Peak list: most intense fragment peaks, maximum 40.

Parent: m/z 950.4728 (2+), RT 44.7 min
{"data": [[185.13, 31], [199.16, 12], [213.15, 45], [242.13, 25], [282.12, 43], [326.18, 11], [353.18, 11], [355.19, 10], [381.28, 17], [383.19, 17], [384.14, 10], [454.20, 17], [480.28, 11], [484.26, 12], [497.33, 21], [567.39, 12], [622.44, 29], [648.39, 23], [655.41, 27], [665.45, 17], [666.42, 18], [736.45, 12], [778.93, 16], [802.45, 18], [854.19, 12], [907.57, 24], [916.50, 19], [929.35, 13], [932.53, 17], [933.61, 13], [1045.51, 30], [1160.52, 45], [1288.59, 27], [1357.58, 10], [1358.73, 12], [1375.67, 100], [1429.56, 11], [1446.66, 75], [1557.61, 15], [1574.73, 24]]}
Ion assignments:
282.12: y2
383.19: y3
484.26: y4
655.41: y6
802.45: y7
916.50: y8
1045.51: y9
1160.52: y10
1288.59: y11
1375.67: y12
1446.66: y13
1574.73: y14
213.15: b2
326.18: b3
454.20: b4
1357.58: y12-H2O
1429.56: y13-NH3
1557.61: y14-NH3
778.93: y14-H2O++
497.33: a5
185.13: y1 or a2
Top candidate: VLLQASQDENFGNTTPR[Label:13C(6)15N(4)] (prob. 0.99)
Mods: a heavy SILAC label on R17
Chemical formula: C74[13C]6H128N20[15N]4O29
Calculated mass: 1898.9362 Da
Error: -2.7 ppm
Cleavages seen: 13 of 16
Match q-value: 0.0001
Organism: Homo sapiens
Precursor neutral mass: 1898.931 Da

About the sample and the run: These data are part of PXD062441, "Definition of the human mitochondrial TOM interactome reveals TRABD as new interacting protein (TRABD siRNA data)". The sample was obtained from Homo sapiens. Sample conditions: strain: HEK293 Flp-In T-REx; material: whole cell lysate; medium: SILAC DMEM high glucose with 10% dialyzed FBS; time: 72 h after siRNA transfection; silac mix: TRABD siRNA versus non-targeting siRNA. Proteolytic enzyme: trypsin. Instrument used: Orbitrap Ascend. Fragmentation used: HCD. Fragment masses are of low resolution, good to about 0.5 m/z.